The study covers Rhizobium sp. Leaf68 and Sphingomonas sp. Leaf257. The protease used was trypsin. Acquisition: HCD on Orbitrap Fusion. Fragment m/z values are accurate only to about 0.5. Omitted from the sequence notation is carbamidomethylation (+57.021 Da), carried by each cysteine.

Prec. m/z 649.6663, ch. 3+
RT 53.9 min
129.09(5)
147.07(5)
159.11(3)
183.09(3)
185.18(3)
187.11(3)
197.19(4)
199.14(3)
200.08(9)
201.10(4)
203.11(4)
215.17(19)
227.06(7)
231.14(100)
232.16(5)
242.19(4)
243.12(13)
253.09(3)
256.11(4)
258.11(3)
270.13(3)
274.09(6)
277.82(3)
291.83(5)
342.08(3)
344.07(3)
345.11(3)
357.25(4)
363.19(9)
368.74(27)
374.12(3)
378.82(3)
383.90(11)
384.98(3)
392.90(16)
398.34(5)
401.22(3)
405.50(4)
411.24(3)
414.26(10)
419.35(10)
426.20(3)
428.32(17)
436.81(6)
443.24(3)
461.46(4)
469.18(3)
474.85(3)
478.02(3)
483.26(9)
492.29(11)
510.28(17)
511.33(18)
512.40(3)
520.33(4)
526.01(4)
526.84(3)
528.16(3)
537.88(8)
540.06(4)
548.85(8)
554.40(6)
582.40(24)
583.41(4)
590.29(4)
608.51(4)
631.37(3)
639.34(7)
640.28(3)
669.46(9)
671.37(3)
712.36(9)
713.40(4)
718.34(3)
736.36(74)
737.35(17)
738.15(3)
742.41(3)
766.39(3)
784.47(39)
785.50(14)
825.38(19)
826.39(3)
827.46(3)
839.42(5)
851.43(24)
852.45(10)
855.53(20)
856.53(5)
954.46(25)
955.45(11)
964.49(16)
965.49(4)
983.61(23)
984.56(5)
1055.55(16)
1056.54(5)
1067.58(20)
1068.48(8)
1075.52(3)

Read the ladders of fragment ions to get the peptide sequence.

For precursor m/z 649.6663 and charge 3+: neutral mass 1945.977 Da.

y-ion ladder, read starting at the C-terminus, from H2O plus a proton (19.018):
y1 147.07: +128.05 = K/Q
y3 363.19: +216.12 = tentatively D + T, or E + S, order unknown
y4 510.28: +147.09 = F
y5 639.34: +129.06 = E
y6 736.36: +97.02 = P
y7 851.43: +115.07 = D
y8 964.49: +113.06 = L/I
Delta mass, final y ion to intact peptide (MH+): 982.49 = an open gap

Take a proton (1.007) as the start and read the b series from the N-terminus:
b2 270.13: +269.12 = tentatively L/I + R, order unknown
b3 398.34: +128.21 = K/Q
b4 511.33: +112.99 = L/I
b5 582.40: +71.07 = A
b6 669.46: +87.06 = S
b7 784.47: +115.01 = D
b8 855.53: +71.06 = A
b9 983.61: +128.08 = K/Q

Putting the steps together: <269.12>(K/Q)LASDA(K/Q)LDPEF<216.12>(K/Q). This is not a full sequence. Read L as L or I.

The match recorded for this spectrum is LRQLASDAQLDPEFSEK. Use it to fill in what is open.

LR accounts for the 269.12 gap (calc. 269.185).
SE accounts for the 216.12 gap (calc. 216.075).
The whole peptide comes to 1945.975 Da, against 1945.977 measured.

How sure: secure, 99%
Peaks accounted for:
y1-H2O 129.09
y1 147.07
a2 242.19
b2 270.13
y3 363.19
y6^2+ 368.74
b7^2+ 392.90
b3 398.34
b8-H2O^2+ 419.35
b8^2+ 428.32
b9^2+ or y4-H2O 492.29
y4 510.28
b4 511.33
b4 isotope 512.40
b10^2+ 548.85
b5 582.40
b5 isotope 583.41
y5 639.34
y5 isotope 640.28
b6 669.46
y6-H2O 718.34
y6 736.36
y6 isotope 737.35
b7 784.47
b7 isotope 785.50
y15^2+ 839.42
y7 851.43
y7 isotope 852.45
b8 855.53
b8 isotope 856.53
y8 964.49
y8 isotope 965.49
b9 983.61
b9 isotope 984.56